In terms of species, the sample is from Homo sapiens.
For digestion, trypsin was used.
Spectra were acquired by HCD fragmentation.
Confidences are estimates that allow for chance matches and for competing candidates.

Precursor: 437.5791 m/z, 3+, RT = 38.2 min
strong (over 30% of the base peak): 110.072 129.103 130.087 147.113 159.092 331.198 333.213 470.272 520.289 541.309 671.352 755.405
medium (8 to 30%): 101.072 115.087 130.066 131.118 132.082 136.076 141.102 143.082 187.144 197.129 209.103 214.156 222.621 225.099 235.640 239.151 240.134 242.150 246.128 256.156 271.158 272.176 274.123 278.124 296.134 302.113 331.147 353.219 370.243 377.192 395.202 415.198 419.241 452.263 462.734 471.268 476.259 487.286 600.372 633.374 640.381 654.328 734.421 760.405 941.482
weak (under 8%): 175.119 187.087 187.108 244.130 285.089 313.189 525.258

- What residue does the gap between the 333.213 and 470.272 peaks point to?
  The spacing comes out at 137.059. That corresponds to histidine (H), residue mass 137.059.

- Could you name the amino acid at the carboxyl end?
  K = lysine.

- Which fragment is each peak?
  {"y1 +K": 147.113, "y3 +SV": 333.213, "y4 +H": 470.272, "y4++": 235.640, "y5 +A": 541.309, "y5++": 271.158, "y6 +V": 640.381, "y7 +D": 755.405, "y8 +W": 941.482, "b3 +KQL": 370.243, "b5 +WD": 671.352, "y1-H2O": 129.103, "y1-NH3": 130.087, "y4-H2O": 452.263, "y8-NH3++": 462.734, "b2-H2O": 239.151, "b2-NH3": 240.134, "b3-NH3": 353.219, "b5-NH3": 654.328, "int(SV)": 187.108, "int(AH)": 209.103, "int(QL-CO)": 214.156, "int(HS)": 225.099, "int(QL)": 242.150, "int(AHS-H2O)": 278.124, "int(AHS)": 296.134, "int(WD)": 302.113, "int(VAHS)": 395.202, "int(LWD)": 415.198, "immonium Q": 101.072, "immonium H": 110.072, "immonium W": 159.092}

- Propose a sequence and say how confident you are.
  KQLWDVAHSVK
Confidence: 99%

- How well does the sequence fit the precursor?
  The mass error is +0.9 ppm, as the calculated m/z is 437.5787.

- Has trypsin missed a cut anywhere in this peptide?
  Missed cleavage count: 1; located after K1.